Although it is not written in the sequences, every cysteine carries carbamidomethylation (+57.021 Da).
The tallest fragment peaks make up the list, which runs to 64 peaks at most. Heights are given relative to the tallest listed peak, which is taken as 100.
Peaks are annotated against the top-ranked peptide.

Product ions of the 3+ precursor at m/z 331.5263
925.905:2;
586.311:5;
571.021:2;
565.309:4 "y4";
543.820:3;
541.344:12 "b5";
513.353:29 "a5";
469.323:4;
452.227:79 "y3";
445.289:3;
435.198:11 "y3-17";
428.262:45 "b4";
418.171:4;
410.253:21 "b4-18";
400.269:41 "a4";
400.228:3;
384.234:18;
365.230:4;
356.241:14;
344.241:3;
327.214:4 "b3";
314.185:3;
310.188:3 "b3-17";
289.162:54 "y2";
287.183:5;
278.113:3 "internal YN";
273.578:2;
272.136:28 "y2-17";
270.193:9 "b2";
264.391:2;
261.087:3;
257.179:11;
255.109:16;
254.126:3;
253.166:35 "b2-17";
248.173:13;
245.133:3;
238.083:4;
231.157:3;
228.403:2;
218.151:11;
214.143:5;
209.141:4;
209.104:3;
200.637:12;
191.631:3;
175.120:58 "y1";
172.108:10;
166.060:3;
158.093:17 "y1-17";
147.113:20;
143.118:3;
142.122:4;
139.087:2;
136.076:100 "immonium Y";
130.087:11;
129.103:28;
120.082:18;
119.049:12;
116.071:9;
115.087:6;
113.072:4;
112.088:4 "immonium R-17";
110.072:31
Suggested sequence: LRGTIYNR
Match confidence: high, 99%
Modifications: none; Monoisotopic mass: 991.5563 Da; Precursor mass error: +0.8 ppm; Cleavages seen: 6 of 7; Protein: Small ribosomal subunit protein uS11 (rps-0, Q01291); Position in protein: 187-194; Neutral mass: 991.557 Da; Order not fixed by the main ion series: L1-R2

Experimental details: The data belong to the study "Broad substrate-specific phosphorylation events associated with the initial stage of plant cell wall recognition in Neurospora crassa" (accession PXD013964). In terms of species, the sample is from Neurospora crassa. Sample details: strain: FGSC 2489; genotype: wild type; medium: Vogel's salts, pre-grown on 2% sucrose; treatment: cellobiose; dose: 0.5%; time: 2 minute. Digest: trypsin. The mass spectrometer was Q Exactive.